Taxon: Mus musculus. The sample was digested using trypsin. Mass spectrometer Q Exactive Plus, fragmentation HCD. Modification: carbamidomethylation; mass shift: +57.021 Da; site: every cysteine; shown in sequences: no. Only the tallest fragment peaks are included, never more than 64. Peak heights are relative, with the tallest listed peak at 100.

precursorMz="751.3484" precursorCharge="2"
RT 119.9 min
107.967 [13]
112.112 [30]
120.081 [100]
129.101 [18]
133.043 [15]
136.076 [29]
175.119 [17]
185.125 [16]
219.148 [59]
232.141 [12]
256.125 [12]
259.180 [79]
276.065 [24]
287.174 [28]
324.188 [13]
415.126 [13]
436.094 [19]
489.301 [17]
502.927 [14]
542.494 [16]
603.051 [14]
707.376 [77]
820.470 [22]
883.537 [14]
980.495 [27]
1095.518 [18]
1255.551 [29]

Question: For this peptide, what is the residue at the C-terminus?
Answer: Arginine, written R.

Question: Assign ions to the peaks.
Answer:
m/z 120.08: imm(F)
m/z 133.04: imm(C(cam))
m/z 175.12: y1+
m/z 219.15: a2+
m/z 232.14: y2+
m/z 276.07: internal CD
m/z 436.09: internal CDC
m/z 707.38: y7+
m/z 820.47: y8+
m/z 980.50: y9+
m/z 1095.52: y10+
m/z 1255.55: y11+

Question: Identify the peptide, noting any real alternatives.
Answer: FVCDCIGTGFLGR - very high, 99%

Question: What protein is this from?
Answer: Neurexin-2 (Nrxn2, E9Q7X7), residues 712 to 724 (other genes whose proteins hold it: 1).

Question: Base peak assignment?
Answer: What appears at m/z 120.081 is imm(F), namely the immonium ion of phenylalanine.

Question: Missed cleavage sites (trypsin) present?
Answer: None.